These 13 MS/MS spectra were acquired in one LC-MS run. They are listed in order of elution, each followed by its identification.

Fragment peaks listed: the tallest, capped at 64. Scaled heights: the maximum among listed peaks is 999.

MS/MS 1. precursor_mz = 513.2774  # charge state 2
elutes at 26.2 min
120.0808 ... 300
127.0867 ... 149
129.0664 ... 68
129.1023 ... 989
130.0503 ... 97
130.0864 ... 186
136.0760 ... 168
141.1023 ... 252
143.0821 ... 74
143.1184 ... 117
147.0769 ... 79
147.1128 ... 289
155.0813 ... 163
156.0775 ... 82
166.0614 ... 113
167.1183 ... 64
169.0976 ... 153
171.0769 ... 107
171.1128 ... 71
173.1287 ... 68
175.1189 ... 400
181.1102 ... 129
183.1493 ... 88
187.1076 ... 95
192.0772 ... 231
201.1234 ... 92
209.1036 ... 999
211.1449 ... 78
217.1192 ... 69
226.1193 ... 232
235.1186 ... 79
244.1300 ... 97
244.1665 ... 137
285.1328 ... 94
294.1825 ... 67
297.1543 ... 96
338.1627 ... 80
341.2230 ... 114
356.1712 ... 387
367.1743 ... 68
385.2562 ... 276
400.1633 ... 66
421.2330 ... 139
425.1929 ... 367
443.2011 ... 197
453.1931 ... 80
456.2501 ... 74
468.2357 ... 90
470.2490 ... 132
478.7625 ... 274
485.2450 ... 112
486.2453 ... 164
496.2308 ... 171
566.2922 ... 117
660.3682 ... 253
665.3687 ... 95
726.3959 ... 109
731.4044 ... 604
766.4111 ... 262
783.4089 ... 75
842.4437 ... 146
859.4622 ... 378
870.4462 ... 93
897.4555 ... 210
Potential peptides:
- KMTVGNTFK (fairly confident)
Peak assignments: 147.1128 -> y1, 294.1825 -> y2, 566.2922 -> y5, 665.3687 -> y6, 766.4111 -> y7, 897.4555 -> y8, 129.1023 -> y1-H2O, 130.0864 -> y1-NH3, 120.0808 -> imm. F

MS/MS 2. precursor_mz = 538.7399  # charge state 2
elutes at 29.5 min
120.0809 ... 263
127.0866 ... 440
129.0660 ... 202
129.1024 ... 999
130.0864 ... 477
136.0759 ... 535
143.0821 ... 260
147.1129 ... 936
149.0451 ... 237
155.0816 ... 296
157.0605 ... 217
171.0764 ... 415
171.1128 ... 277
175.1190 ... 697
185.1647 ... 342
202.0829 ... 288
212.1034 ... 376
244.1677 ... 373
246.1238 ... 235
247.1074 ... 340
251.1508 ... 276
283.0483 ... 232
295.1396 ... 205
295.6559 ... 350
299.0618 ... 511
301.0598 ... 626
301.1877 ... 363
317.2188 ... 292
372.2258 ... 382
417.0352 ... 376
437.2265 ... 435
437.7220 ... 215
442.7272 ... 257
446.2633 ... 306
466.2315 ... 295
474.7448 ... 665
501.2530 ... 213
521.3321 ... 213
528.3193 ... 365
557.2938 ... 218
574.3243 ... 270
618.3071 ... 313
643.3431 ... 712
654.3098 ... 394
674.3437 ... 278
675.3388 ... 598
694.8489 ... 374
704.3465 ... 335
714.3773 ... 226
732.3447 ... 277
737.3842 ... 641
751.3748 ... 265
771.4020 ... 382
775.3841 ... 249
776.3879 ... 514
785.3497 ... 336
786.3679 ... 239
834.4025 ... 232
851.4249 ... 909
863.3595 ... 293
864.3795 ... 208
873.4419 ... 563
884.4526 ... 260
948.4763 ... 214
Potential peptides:
- QYMGDYTAK (fairly confident)
Peak assignments: 147.1129 -> y1, 654.3098 -> y6, 785.3497 -> y7, 129.1024 -> y1-H2O, 130.0864 -> y1-NH3, 301.1877 -> y3-H2O, 136.0759 -> imm. Y
Probably co-isolated: AGPNYQEGLK, 2+, precursor 538.77. Ions: 129.0660 -> b2, 317.2188 -> y3, 446.2633 -> y4, 737.3842 -> y6, 851.4249 -> y7, 948.4763 -> y8

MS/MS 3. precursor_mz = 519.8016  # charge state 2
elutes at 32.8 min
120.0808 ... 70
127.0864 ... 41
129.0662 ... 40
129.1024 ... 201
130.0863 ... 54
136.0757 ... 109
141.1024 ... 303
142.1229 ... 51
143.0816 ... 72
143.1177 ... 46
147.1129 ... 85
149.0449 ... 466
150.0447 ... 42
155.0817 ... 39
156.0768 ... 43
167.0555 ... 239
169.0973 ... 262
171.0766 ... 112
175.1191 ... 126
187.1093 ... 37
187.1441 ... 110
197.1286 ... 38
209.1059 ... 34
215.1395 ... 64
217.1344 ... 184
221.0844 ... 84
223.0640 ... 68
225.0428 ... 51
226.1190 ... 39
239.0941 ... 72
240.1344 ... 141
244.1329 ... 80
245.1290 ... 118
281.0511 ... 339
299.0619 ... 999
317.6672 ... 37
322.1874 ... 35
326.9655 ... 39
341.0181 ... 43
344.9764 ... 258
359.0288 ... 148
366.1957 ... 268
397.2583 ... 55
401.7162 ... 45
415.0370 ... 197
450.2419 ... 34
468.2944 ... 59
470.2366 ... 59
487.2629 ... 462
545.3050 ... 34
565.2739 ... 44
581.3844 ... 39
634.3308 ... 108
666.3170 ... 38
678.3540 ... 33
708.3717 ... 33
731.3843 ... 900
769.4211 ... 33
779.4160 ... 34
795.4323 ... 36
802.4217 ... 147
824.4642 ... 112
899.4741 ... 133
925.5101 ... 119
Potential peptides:
- ITDQIAHLK (fairly confident)
Peak assignments: 147.1129 -> y1, 397.2583 -> y3, 468.2944 -> y4, 581.3844 -> y5, 824.4642 -> y7, 925.5101 -> y8, 215.1395 -> b2, 779.4160 -> b7, 129.1024 -> y1-H2O, 130.0863 -> y1-NH3, 197.1286 -> b2-H2O, 187.1441 -> a2

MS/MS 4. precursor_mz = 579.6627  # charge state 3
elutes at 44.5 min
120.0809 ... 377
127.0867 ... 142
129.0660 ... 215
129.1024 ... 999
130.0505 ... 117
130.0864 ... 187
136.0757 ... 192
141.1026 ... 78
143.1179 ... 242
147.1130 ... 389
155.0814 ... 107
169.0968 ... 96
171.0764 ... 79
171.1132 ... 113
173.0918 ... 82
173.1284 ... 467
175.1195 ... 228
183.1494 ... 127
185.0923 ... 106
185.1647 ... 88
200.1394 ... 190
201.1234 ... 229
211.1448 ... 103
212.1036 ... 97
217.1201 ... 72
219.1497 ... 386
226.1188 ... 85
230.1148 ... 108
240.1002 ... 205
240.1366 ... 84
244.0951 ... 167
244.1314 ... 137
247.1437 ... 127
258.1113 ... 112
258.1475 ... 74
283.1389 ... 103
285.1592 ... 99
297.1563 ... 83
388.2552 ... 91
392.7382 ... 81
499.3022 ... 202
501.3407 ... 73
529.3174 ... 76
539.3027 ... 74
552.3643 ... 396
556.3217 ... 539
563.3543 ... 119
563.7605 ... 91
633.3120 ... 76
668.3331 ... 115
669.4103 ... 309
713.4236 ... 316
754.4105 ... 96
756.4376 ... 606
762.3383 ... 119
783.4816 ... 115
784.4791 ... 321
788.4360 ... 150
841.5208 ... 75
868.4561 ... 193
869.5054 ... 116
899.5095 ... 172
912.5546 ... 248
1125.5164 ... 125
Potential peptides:
- TVKPAQENISLGPQVR (confident)
Peak assignments: 175.1195 -> y1, 499.3022 -> y4, 556.3217 -> y5, 669.4103 -> y6, 756.4376 -> y7, 201.1234 -> b2, 754.4105 -> b7, 868.4561 -> b8, 173.1284 -> a2, 240.1366 -> int. SLG-H2O, 258.1475 -> int. SLG, 283.1389 -> int. GPQ, 297.1563 -> int. PAQ

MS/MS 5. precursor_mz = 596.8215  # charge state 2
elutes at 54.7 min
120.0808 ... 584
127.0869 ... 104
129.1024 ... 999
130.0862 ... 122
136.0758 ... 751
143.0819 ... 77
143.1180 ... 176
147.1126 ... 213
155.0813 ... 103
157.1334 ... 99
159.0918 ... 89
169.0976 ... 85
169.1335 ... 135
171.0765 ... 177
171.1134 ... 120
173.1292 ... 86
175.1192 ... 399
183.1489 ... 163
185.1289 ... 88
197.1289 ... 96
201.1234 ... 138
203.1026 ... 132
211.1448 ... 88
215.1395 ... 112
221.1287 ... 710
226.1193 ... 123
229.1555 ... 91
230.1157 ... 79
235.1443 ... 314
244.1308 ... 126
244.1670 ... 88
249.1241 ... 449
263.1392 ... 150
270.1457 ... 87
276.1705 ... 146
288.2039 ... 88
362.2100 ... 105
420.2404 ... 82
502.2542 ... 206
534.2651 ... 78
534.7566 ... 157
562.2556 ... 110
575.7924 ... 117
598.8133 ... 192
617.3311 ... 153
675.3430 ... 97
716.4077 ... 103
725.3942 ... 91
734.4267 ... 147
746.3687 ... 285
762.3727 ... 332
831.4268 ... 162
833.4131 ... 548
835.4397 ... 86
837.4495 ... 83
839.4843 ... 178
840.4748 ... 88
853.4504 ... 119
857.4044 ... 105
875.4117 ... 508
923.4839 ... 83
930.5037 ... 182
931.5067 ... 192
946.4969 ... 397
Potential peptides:
- VYVDVNNLTR (confident)
Peak assignments: 175.1192 -> y1, 276.1705 -> y2, 617.3311 -> y5, 716.4077 -> y6, 831.4268 -> y7, 930.5037 -> y8, 263.1392 -> b2, 362.2100 -> b3, 235.1443 -> a2, 136.0758 -> imm. Y, 931.5067 -> y8 isotope

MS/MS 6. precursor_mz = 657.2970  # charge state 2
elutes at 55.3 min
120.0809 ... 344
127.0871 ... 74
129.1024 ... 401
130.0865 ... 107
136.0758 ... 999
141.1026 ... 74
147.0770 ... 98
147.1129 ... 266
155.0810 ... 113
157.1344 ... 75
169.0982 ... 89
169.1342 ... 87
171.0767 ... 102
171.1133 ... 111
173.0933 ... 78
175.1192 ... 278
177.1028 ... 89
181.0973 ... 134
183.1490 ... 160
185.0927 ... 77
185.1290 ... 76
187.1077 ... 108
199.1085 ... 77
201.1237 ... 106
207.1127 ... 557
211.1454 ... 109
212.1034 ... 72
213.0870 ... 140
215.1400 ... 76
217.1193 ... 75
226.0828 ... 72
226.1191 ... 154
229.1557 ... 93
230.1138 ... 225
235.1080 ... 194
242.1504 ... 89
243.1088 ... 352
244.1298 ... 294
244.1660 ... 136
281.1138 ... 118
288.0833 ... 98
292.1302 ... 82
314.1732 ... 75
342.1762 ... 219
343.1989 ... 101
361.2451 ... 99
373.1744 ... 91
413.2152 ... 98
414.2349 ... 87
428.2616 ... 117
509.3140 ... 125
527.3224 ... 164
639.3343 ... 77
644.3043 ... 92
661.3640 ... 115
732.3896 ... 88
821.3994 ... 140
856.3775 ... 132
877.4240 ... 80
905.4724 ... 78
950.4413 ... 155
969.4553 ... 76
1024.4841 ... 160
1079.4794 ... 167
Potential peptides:
- AYEEC[Carbamidomethyl]NWTLK (confident)
Peak assignments: 147.1129 -> y1, 361.2451 -> y3, 661.3640 -> y5, 821.3994 -> y6, 950.4413 -> y7, 1079.4794 -> y8, 235.1080 -> b2, 129.1024 -> y1-H2O, 130.0865 -> y1-NH3, 207.1127 -> a2, 136.0758 -> imm. Y

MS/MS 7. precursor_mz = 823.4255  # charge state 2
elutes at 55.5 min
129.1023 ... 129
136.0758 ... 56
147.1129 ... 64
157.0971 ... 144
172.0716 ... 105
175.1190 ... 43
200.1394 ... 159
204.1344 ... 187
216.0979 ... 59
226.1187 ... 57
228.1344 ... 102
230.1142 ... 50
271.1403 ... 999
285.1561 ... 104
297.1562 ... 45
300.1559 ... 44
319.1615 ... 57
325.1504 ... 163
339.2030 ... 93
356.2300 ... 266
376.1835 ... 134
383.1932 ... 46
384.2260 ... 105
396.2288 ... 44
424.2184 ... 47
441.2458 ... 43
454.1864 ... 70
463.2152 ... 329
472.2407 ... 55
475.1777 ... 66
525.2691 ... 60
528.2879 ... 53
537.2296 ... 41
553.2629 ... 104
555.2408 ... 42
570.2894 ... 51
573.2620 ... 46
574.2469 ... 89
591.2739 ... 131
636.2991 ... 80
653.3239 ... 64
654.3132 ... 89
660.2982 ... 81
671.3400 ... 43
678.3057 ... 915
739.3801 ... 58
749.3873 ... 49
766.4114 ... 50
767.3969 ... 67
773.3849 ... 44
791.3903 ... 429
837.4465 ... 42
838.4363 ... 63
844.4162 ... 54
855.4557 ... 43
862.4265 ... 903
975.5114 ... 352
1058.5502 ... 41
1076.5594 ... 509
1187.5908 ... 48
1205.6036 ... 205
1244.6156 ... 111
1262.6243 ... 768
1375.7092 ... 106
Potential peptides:
- VGNLGETIAISQSGDGK (confident)
Peak assignments: 147.1129 -> y1, 204.1344 -> y2, 319.1615 -> y3, 376.1835 -> y4, 463.2152 -> y5, 591.2739 -> y6, 678.3057 -> y7, 791.3903 -> y8, 862.4265 -> y9, 975.5114 -> y10, 1076.5594 -> y11, 1205.6036 -> y12, 1262.6243 -> y13, 1375.7092 -> y14, 157.0971 -> b2, 271.1403 -> b3, 384.2260 -> b4, 441.2458 -> b5, 570.2894 -> b6, 671.3400 -> b7, 855.4557 -> b9, 573.2620 -> y6-H2O, 574.2469 -> y6-NH3, 660.2982 -> y7-H2O, 773.3849 -> y8-H2O, 844.4162 -> y9-H2O, 1058.5502 -> y11-H2O, 1187.5908 -> y12-H2O, 1244.6156 -> y13-H2O, 424.2184 -> b5-NH3, 553.2629 -> b6-NH3, 653.3239 -> b7-H2O, 654.3132 -> b7-NH3, 766.4114 -> b8-H2O, 767.3969 -> b8-NH3, 837.4465 -> b9-H2O, 838.4363 -> b9-NH3, 129.1023 -> a2, 356.2300 -> a4, 172.0716 -> int. GN, 200.1394 -> int. NL-CO, 216.0979 -> int. SQ, 228.1344 -> int. NL, 285.1561 -> int. GNL, 300.1559 -> int. LGE

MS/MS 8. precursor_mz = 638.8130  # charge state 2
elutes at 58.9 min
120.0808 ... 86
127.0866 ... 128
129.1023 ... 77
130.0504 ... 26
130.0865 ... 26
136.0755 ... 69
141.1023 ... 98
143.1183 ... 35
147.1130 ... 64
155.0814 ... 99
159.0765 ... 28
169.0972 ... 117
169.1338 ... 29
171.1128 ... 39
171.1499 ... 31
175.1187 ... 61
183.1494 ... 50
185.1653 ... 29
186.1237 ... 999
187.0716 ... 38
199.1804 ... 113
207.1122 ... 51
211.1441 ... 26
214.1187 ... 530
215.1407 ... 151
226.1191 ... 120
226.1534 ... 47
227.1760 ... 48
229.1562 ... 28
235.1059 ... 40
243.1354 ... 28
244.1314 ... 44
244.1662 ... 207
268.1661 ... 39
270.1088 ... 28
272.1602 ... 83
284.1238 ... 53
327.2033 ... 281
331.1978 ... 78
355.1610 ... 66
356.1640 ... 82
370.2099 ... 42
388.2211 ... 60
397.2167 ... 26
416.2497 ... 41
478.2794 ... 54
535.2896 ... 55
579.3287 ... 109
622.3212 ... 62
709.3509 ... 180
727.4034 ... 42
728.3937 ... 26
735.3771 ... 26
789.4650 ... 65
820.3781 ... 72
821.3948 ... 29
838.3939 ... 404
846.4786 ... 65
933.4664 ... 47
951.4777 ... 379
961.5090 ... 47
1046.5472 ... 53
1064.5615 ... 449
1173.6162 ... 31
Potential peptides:
- EGEDGPITGFVR (fairly confident)
Peak assignments: 175.1187 -> y1, 478.2794 -> y4, 579.3287 -> y5, 789.4650 -> y7, 846.4786 -> y8, 961.5090 -> y9, 187.0716 -> b2, 159.0765 -> a2, 120.0808 -> imm. F

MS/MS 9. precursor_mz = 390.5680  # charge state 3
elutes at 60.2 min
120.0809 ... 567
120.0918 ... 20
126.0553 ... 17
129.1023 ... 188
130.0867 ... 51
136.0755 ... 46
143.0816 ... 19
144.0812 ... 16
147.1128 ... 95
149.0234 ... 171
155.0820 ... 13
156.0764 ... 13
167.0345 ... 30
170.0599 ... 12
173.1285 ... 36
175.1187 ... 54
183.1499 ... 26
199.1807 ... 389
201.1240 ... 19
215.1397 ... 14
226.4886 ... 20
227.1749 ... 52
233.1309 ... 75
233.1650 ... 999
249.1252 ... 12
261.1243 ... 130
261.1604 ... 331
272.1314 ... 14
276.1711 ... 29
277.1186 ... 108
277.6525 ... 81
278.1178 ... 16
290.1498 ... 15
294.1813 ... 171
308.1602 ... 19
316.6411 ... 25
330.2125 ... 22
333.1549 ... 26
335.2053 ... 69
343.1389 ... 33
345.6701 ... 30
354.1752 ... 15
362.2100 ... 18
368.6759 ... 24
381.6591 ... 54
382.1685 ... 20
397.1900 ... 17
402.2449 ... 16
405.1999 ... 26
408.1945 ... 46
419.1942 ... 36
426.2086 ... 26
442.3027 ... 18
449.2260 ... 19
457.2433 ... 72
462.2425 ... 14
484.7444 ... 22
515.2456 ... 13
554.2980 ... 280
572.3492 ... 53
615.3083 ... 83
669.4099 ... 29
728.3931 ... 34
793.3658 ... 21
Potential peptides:
- LSLKLPVEDR (fairly confident)
Peak assignments: 175.1187 -> y1, 290.1498 -> y2, 419.1942 -> y3, 615.3083 -> y5, 308.1602 -> y5++, 728.3931 -> y6, 201.1240 -> b2, 442.3027 -> b4, 272.1314 -> y2-H2O, 173.1285 -> a2

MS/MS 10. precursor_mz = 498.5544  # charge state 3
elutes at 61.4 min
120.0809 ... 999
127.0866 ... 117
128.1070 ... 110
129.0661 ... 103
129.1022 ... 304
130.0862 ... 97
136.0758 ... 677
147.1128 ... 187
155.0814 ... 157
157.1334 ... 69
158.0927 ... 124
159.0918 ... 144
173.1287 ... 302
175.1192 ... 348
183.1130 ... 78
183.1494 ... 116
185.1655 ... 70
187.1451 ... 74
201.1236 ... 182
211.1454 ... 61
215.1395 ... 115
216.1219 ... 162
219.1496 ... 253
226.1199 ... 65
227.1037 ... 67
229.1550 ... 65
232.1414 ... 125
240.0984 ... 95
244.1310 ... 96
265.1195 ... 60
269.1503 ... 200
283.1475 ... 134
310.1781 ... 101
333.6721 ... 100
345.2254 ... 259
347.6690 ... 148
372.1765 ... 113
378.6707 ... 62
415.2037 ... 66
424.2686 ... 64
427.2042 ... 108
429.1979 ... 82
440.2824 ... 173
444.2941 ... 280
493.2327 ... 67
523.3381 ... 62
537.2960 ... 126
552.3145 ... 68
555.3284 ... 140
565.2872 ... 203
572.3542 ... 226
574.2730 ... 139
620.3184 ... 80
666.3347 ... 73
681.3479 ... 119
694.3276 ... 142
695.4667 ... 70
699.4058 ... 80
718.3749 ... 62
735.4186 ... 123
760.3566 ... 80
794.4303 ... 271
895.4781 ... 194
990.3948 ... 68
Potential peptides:
- FVEQDDWFHDR (confident)
Peak assignments: 175.1192 -> y1, 427.2042 -> y3, 574.2730 -> y4, 760.3566 -> y5, 158.0927 -> y1-NH3, 219.1496 -> a2, 120.0809 -> imm. F, 159.0918 -> imm. W

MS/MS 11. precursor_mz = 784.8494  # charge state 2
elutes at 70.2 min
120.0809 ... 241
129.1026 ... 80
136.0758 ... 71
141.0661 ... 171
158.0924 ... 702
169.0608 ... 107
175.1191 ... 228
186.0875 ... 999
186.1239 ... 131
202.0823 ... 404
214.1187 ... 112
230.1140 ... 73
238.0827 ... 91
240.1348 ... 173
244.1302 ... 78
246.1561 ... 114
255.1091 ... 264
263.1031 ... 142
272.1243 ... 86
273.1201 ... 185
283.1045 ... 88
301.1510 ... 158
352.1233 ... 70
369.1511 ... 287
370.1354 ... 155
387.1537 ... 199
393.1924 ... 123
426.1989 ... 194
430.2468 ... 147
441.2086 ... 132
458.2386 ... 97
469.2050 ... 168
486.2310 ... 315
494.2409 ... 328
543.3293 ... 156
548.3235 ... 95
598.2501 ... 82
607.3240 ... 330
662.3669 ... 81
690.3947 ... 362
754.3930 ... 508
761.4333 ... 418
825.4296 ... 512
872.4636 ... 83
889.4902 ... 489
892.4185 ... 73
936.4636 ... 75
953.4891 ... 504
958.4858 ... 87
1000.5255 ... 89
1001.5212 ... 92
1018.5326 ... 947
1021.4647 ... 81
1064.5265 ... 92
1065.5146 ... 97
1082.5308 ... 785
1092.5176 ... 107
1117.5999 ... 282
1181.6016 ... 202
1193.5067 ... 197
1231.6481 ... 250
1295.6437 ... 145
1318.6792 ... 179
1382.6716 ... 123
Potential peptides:
- FDLGDEDDNPYIR (fairly confident)
Peak assignments: 175.1191 -> y1, 548.3235 -> y4, 662.3669 -> y5, 892.4185 -> y7, 1021.4647 -> y8, 1193.5067 -> y10, 263.1031 -> b2, 158.0924 -> y1-NH3, 120.0809 -> imm. F, 136.0758 -> imm. Y

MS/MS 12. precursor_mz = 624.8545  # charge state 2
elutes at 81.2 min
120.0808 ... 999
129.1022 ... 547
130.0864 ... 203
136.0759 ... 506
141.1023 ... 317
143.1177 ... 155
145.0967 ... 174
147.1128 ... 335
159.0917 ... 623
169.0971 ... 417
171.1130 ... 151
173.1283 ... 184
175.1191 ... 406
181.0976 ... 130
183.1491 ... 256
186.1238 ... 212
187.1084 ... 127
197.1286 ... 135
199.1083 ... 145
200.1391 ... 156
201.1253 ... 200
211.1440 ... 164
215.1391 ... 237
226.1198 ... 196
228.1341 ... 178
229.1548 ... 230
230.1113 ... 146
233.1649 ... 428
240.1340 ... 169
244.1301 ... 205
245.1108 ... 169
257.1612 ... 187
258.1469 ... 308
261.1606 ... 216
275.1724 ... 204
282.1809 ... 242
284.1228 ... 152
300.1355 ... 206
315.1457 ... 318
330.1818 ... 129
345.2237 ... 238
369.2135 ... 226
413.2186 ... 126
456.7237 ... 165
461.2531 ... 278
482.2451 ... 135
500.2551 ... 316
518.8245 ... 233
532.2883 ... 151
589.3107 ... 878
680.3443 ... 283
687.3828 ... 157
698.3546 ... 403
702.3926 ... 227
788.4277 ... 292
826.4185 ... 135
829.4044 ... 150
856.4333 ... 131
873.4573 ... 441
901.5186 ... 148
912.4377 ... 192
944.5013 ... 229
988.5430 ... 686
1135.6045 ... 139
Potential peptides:
- IFSLTLNDGIR (confident)
Peak assignments: 175.1191 -> y1, 345.2237 -> y3, 687.3828 -> y6, 788.4277 -> y7, 901.5186 -> y8, 988.5430 -> y9, 1135.6045 -> y10, 261.1606 -> b2, 330.1818 -> b3-H2O, 233.1649 -> a2, 120.0808 -> imm. F

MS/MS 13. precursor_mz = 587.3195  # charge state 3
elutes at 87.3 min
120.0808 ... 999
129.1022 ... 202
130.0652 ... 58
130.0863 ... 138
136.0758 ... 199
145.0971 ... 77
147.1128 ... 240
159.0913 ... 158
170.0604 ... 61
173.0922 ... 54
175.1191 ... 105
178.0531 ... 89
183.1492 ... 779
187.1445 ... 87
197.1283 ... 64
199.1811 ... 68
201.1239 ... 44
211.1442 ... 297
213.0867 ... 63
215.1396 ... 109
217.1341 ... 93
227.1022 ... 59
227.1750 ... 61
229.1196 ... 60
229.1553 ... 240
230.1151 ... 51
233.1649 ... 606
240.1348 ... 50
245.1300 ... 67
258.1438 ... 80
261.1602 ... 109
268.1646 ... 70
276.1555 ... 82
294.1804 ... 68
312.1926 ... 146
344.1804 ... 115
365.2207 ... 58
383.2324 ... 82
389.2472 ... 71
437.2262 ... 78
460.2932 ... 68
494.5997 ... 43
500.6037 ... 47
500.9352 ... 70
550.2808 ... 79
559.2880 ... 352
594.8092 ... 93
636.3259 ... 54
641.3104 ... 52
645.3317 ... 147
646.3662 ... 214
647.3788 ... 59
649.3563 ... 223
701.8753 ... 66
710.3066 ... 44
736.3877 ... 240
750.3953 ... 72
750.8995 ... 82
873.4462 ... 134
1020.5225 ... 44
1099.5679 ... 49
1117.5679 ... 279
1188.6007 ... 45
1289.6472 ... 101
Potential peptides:
- FLPITAPFHSPYLEK (confident)
Peak assignments: 147.1128 -> y1, 276.1555 -> y2, 649.3563 -> y5, 736.3877 -> y6, 873.4462 -> y7, 437.2262 -> y7++, 1020.5225 -> y8, 1117.5679 -> y9, 559.2880 -> y9++, 1188.6007 -> y10, 594.8092 -> y10++, 1289.6472 -> y11, 645.3317 -> y11++, 701.8753 -> y12++, 750.3953 -> y13++, 500.6037 -> y13+++, 261.1602 -> b2, 129.1022 -> y1-H2O, 130.0863 -> y1-NH3, 258.1438 -> y2-H2O, 1099.5679 -> y9-H2O, 550.2808 -> y9-H2O++, 636.3259 -> y11-H2O++, 233.1649 -> a2, 145.0971 -> int. TA-CO, 173.0922 -> int. TA, 183.1492 -> int. LP-CO, 187.1445 -> int. IT-CO, 197.1283 -> int. IT-H2O, 211.1442 -> int. LP, 215.1396 -> int. IT, 217.1341 -> int. PF-CO, 245.1300 -> int. PF, 294.1804 -> int. PIT-H2O, 312.1926 -> int. PIT, 120.0808 -> imm. F, 136.0758 -> imm. Y, 500.9352 -> y13+++ isotope, 750.8995 -> y13++ isotope

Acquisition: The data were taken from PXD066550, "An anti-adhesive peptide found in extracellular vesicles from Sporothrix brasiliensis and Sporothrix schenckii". organism=Sporothrix sp. Extracellular vesicles were isolated from two sporotrichosis agents, Sporothrix brasiliensis and Sporothrix schenckii, grown on solid medium, and their protein cargo was characterised by label-free proteomics to find shared and species-specific components. Three biological replicates per species were run, mostly in technical duplicate. The digesting enzyme was trypsin. MS2 spectra: HCD, acquired on Orbitrap Exploris 480.